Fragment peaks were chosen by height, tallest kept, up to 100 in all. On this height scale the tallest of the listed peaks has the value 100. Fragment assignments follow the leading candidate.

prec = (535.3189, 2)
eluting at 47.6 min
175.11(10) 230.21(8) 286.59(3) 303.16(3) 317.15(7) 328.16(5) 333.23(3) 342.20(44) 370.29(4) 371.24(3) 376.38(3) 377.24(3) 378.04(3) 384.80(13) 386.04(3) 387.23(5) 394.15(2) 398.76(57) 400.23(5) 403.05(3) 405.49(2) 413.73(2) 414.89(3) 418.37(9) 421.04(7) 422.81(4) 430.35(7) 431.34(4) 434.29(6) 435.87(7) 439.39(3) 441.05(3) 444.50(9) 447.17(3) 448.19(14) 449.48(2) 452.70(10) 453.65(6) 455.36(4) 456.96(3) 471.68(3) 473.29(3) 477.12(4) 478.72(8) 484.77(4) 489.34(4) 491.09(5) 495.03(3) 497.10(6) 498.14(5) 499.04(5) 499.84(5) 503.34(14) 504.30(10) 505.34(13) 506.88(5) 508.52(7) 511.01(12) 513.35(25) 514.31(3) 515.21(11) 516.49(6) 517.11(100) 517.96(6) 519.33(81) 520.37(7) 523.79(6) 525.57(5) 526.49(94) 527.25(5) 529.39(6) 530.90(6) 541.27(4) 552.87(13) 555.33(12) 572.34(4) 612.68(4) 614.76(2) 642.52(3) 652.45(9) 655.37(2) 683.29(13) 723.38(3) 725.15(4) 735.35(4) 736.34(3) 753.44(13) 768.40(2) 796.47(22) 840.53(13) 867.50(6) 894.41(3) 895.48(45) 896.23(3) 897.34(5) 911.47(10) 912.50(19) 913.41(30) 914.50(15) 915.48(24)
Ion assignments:
175.11,y1
387.23,y3
515.21,y4
652.45,y5
753.44,y6
317.15,b1
418.37,b2
555.33,b3
683.29,b4
342.20,b4++
796.47,b5
398.76,b5++
895.48,b6
400.23,b2-H2O
526.49,p-H2O++
Sequence: (+229.16)-STHQLVR
How sure: 0.98
PTMs: a TMT 6/10/11-plex tag on the N-terminus
Mass error: -1.0 ppm
Bond coverage: 6 of 6
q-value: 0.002
From protein: Sarcosine dehydrogenase, mitochondrial (Sardh, Q64380)
Residues: 711-717
Measured neutral mass: 1068.623 Da

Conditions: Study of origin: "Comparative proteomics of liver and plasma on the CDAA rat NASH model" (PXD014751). The sample is from Rattus norvegicus. Protease for the digest: trypsin. Instrument: Orbitrap Fusion Lumos, CID. Fragment masses are of low resolution, good to about 0.5 m/z.